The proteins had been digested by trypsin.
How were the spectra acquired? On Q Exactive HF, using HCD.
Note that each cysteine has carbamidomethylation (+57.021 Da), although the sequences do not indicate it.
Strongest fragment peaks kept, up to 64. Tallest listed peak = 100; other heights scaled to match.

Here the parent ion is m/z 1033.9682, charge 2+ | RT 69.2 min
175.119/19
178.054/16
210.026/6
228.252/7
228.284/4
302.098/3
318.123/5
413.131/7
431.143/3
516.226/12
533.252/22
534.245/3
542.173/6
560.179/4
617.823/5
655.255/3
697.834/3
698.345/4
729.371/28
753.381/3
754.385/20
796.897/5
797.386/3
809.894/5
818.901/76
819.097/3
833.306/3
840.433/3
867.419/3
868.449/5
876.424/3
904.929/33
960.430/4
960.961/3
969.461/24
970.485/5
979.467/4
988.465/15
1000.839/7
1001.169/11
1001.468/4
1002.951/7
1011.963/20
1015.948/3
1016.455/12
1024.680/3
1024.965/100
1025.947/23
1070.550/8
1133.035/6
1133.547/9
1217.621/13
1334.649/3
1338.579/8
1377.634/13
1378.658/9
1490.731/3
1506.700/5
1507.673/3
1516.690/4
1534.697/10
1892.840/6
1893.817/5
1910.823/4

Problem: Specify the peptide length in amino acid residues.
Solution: Peptide length = 17 residues.

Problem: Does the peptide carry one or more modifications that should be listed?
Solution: The answer is no.

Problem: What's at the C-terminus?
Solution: R (arginine).

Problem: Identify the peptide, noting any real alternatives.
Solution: EEGDELCFTTRPVPTCR, probability 99%

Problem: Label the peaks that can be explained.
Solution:
175.119	y1
302.098	int. EGD
318.123	y2-NH3
413.131	b4-H2O
431.143	b4
516.226	y4-NH3
533.252	y4
542.173	b5-H2O
560.179	b5
617.823	y10++
655.255	b6-H2O
697.834	y11++
729.371	y6
754.385	y12++
809.894	y13-H2O++
818.901	y13++
833.306	b7
867.419	y14-H2O++
868.449	y7-NH3
876.424	y14++
904.929	y15++
960.430	y16-H2O++
969.461	y16++
1024.965	precursor-H2O++
1070.550	y9-NH3
1217.621	y10-NH3
1338.579	b11
1377.634	y11-NH3
1490.731	y12-NH3
1506.700	a13
1516.690	b13-H2O
1534.697	b13
1892.840	b16

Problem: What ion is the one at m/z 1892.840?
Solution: Assignment for m/z 1892.840: b16, i.e. the first 16 residues (EEGDELCFTTRPVPTC), charge 1+.